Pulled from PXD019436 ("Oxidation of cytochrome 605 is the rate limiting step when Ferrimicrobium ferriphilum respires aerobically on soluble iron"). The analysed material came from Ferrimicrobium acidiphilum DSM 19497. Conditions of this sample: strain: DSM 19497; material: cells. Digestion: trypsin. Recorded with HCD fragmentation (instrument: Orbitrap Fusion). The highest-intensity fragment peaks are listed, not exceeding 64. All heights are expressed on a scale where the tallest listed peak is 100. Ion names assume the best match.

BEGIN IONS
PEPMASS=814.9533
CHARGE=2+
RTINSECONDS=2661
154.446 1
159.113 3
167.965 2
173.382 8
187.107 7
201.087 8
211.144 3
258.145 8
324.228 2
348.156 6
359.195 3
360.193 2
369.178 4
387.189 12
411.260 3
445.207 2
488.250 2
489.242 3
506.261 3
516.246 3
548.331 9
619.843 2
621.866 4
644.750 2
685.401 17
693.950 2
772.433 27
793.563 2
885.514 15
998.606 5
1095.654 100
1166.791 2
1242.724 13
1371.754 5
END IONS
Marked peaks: 159.11 -> a2; 187.11 -> b2; 201.09 -> int AE; 211.14 -> int PL; 258.15 -> b3; 324.23 -> int PLL; 348.16 -> int AEF; 359.20 -> a4; 369.18 -> b4-18; 387.19 -> b4; 411.26 -> int PLLS; 445.21 -> int AEFP; 516.25 -> b5-18; 548.33 -> y11^2+; 621.87 -> y12^2+; 685.40 -> y7; 772.43 -> y8; 885.51 -> y9; 998.61 -> y10; 1095.65 -> y11; 1242.72 -> y12; 1371.75 -> y13
Peptide call: SVAEFPLLSPSVGGIR (99%)
Calculated mass: 1627.8934 Da; Error: -0.8 ppm; Backbone bonds with an ion: 8 of 15; Protein match: Anaerobic glycerol-3-phosphate dehydrogenase subunit B (glpB, A0A0D8FSA9); Neutral mass: 1627.892 Da; Order not shown by the fragments: S1-V2, P10-R16